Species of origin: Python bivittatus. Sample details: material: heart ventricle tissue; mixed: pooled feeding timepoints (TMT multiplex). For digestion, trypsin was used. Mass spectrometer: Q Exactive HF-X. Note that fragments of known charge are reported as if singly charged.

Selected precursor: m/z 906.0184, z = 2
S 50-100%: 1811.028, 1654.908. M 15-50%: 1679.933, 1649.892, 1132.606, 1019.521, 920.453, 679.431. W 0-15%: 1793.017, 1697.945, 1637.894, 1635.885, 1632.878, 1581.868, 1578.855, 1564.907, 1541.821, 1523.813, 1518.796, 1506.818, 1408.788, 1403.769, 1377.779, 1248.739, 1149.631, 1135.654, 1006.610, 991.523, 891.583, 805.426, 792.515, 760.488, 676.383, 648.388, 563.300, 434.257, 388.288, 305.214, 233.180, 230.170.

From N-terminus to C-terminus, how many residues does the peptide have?
The peptide is 10 residues long.

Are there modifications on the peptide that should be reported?
Yes. Mods: a TMTpro tag on the N-terminus and a TMTpro tag on K8.

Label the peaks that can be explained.
679.431 y3 +K(tmtpro)DI, 792.515 y4 +I, 891.583 y5 +V, 1006.610 y6 +D, 1135.654 y7 +E, 1248.739 y8 +L, 1377.779 y9 +E, 434.257 b1 +(tmtpro)-E, 563.300 b2 +E, 676.383 b3 +L, 805.426 b4 +E, 920.453 b5 +D, 1019.521 b6 +V, 1132.606 b7 +I, 1564.907 b8 +K(tmtpro), 1679.933 b9 +D, 648.388 a3, 991.523 a6, 1811.028 p, 760.488 internal-DVIK(tmtpro), 305.214 whole tag

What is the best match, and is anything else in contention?
(tmtpro)-EELEDVIK(tmtpro)DI, 0.99

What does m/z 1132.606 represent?
The peak at m/z 1132.606 comes from b7, that is, the first 7 residues (EELEDVI), charge 1+.

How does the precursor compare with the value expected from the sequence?
The deviation from the calculated m/z of 906.0183 is +0.1 ppm.

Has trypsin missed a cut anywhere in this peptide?
The missed-cleavage count is 1, with no cut after K8.